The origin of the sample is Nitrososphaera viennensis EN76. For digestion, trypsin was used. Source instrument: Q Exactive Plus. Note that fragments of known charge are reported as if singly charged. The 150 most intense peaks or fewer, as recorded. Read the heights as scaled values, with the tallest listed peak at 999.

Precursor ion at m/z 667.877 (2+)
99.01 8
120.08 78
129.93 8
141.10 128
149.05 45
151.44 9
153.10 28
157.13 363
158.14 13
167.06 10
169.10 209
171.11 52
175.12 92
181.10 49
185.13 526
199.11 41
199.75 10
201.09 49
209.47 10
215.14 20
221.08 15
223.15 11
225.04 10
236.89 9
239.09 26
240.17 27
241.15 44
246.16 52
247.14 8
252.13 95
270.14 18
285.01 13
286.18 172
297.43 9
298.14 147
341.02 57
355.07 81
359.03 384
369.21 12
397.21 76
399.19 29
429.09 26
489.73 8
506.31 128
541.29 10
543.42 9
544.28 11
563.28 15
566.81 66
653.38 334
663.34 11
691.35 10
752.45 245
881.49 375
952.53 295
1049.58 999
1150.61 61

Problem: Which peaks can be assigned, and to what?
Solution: 1049.58 -> y9; 185.13 -> b2; 881.49 -> y7; 157.13 -> a2; 653.38 -> y5; 952.53 -> y8; 752.45 -> y6; 169.10 -> int. PA; 286.18 -> b3; 298.14 -> int. PAE; 506.31 -> y4; 141.10 -> int. PA-CO; 252.13 -> int. TPA-H2O; 175.12 -> y1; 120.08 -> imm. F; 397.21 -> int. PAEV; 566.81 -> y10-H2O++; 246.16 -> y2; 171.11 -> int. TP-CO; 181.10 -> int. TP-H2O; 201.09 -> int. AE; 199.11 -> int. TP; 399.19 -> int. TPAE; 215.14 -> int. LT; 270.14 -> int. TPA; 158.14 -> a2 isotope; 544.28 -> int. PAEVF; 691.35 -> int. PAEVFF; 247.14 -> int. VF

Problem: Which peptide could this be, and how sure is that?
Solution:
1) ALTPAEVFFIAR: high, 99%

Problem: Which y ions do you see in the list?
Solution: y1, y2, y4, y5, y6, y7, y8 and y9.

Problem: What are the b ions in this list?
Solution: b2 and b3.

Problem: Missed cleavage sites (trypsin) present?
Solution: None.